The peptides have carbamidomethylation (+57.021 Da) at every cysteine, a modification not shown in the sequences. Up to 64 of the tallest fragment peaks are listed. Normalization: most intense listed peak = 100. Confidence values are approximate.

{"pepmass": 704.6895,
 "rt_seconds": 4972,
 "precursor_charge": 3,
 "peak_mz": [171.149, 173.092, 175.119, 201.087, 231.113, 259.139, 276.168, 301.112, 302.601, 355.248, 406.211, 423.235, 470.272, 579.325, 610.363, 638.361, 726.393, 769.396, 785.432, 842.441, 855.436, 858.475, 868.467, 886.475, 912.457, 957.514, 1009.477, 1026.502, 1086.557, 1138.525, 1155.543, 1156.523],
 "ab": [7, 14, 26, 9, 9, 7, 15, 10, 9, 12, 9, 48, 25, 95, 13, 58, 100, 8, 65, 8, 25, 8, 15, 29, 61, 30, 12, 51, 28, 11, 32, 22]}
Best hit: VVRDPAFTAENGEFGVFTR [0.99]
Chemical formula: C95H142N26O29
Precursor error: +1.5 ppm
Bond coverage: 14 of 18
Measured neutral mass: 2111.047 Da
Order not shown by the fragments: V1-R3, P5-A6, G15-V16
Peak annotations: a2 at 171.149, int. TA at 173.092, y1 at 175.119, int. AE at 201.087, y2-NH3 at 259.139, y2 at 276.168, int. ENG at 301.112, b3 at 355.248, y3-NH3 at 406.211, y3 at 423.235, b4 at 470.272, y5 at 579.325, a6 at 610.363, b6 at 638.361, y6 at 726.393, b7 at 785.432, y7 at 855.436, b8-H2O at 868.467, b8 at 886.475, y8 at 912.457, b9 at 957.514, y9-NH3 at 1009.477, y9 at 1026.502, b10 at 1086.557, y10-NH3 at 1138.525, y10 at 1155.543

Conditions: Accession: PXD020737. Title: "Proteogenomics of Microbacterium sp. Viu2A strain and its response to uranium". Taxonomy: Microbacterium sp. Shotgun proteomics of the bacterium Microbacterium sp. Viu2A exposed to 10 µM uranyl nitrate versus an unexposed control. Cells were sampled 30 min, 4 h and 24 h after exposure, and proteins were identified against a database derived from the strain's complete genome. Conditions of this sample: strain: Viu2A. The protease used was trypsin. Spectrometer: Q Exactive HF.